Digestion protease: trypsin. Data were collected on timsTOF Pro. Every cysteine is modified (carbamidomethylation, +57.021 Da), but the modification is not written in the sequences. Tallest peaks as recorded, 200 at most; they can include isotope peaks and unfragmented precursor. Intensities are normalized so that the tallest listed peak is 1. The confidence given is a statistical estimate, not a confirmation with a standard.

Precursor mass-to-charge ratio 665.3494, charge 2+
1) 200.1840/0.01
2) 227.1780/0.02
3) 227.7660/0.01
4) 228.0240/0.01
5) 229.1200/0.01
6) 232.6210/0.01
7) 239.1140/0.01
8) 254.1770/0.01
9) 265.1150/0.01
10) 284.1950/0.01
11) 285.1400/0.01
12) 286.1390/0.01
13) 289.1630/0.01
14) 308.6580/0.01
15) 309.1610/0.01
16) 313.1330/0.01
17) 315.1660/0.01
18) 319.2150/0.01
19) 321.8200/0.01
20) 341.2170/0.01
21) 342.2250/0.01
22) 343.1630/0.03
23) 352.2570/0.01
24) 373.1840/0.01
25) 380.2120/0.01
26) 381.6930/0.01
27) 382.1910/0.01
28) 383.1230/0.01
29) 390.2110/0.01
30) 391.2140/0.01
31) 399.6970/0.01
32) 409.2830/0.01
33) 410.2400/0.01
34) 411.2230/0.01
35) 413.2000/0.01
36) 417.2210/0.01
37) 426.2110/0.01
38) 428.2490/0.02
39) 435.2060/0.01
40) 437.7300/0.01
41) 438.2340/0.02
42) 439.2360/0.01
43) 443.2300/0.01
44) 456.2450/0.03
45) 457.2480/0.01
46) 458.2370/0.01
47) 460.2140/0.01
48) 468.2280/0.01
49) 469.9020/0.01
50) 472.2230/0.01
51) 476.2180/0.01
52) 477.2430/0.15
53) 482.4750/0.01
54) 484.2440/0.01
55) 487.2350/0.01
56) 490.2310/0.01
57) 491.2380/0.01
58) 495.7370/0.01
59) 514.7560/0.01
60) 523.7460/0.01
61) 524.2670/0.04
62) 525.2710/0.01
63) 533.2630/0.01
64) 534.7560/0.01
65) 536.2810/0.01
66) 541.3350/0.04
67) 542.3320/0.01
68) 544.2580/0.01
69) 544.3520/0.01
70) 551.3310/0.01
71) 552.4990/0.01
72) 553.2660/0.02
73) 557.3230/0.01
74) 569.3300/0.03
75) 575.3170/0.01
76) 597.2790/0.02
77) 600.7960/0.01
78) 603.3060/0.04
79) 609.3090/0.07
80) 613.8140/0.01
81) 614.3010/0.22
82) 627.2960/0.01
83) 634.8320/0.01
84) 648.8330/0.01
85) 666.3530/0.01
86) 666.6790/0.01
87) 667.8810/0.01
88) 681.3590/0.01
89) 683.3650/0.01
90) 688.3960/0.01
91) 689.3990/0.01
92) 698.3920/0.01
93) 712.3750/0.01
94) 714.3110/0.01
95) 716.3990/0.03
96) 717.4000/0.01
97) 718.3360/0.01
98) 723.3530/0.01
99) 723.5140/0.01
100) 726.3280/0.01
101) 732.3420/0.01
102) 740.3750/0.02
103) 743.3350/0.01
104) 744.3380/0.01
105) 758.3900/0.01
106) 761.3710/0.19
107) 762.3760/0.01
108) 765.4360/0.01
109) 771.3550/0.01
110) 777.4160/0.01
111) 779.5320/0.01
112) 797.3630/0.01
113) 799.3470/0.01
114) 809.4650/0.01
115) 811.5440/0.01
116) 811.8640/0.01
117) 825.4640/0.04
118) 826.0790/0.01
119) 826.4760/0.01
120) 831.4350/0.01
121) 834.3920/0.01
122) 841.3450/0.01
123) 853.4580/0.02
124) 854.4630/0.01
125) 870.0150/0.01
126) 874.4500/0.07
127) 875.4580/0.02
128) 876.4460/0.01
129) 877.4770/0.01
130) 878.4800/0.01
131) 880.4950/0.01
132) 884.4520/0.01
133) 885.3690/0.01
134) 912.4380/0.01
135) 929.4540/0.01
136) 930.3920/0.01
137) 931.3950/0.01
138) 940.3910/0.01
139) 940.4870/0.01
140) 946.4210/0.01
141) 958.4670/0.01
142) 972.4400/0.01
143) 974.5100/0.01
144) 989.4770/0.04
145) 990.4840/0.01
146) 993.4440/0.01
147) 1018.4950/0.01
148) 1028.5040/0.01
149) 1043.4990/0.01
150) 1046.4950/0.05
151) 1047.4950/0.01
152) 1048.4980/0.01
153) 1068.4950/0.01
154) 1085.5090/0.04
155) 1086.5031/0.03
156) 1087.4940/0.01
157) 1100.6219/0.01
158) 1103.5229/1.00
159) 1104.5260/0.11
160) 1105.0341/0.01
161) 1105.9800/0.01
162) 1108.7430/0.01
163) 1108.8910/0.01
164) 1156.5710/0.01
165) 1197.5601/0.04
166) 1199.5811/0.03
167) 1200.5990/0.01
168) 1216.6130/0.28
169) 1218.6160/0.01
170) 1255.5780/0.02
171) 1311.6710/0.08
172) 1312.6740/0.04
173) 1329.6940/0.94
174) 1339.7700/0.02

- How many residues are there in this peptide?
  Its length is 12 residues.

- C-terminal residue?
  Arginine, written R.

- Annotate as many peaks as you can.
  289.1630: y2 +NR
390.2110: y3 +T
477.2430: y4 +S
614.3010: y5 +H
761.3710: y6 +F
874.4500: y7 +L
437.7300: y7²⁺
989.4770: y8 +D
1046.4950: y9 +G
1103.5229: y10 +G
1216.6130: y11 +I
227.1780: b2 +LI
284.1950: b3 +G
341.2170: b4 +G
456.2450: b5 +D
569.3300: b6 +L
716.3990: b7 +F
853.4580: b8 +H
940.4870: b9 +S
373.1840: y3-NH3
460.2140: y4-NH3
597.2790: y5-NH3
972.4400: y8-NH3
1028.5040: y9-H2O
514.7560: y9-H2O²⁺
1085.5090: y10-H2O
1199.5811: y11-NH3
438.2340: b5-H2O
698.3920: b7-H2O
428.2490: a5
541.3350: a6
825.4640: a8
1329.6940: parent
229.1200: internal DL
286.1390: internal GDL
343.1630: internal IGGD
391.2140: y3 13C
439.2360: b5-H2O 13C
457.2480: b5 13C
717.4000: b7 13C
762.3760: y6 13C
854.4630: b8 13C
875.4580: y7 13C
990.4840: y8 13C
1047.4950: y9 13C
1048.4980: y9 13C2
1086.5031: y10-H2O 13C
1104.5260: y10 13C

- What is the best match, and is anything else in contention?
  - LIGGDLFHSTNR [0.99]

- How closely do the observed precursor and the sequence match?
  Calculated m/z 665.3491 implies an error of +0.4 ppm.